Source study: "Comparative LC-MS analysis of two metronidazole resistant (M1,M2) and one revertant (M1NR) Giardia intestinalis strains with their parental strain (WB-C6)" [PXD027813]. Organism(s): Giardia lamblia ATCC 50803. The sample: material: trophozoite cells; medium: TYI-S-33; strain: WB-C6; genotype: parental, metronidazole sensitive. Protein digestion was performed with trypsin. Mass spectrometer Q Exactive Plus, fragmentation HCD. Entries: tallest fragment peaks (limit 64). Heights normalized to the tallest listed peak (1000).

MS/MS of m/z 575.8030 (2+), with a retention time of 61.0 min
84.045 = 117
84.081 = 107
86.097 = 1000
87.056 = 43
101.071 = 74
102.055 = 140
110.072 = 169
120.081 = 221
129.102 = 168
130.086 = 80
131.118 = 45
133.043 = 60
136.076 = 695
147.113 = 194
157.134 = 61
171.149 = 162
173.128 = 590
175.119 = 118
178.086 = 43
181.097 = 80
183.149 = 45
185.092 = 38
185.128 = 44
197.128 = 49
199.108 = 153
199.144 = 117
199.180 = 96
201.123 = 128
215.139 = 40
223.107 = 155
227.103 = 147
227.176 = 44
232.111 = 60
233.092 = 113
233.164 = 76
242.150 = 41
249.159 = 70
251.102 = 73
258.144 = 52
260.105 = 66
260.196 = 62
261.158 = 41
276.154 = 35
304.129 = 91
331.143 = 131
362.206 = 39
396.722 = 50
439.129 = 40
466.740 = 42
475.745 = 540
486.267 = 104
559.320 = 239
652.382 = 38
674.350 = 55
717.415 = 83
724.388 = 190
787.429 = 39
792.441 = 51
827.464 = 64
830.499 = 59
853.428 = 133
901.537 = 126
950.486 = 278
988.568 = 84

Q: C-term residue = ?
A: Residue: lysine (K).

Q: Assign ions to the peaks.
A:
147.113,y1
276.154,y2
724.388,y6
853.428,y7
950.486,y8
475.745,y8 2+
201.123,b2
129.102,y1-H2O
130.086,y1-NH3
258.144,y2-H2O
466.740,y8-H2O 2+
173.128,a2
197.128,int. TL-H2O
199.108,int. PE-CO
215.139,int. TL
227.103,int. PE
362.206,int. FTL
84.045,immonium E-H2O
84.081,immonium K-NH3
86.097,immonium L/I
102.055,immonium E
120.081,immonium F

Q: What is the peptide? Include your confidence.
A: SIPESFTLEK
Probability correct: 0.99
Competing matches: none found

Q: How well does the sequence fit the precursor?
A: The theoretical value, m/z 575.8032, yields a relative error of -0.3 ppm.

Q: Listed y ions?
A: y1, y2, y6, y7 and y8.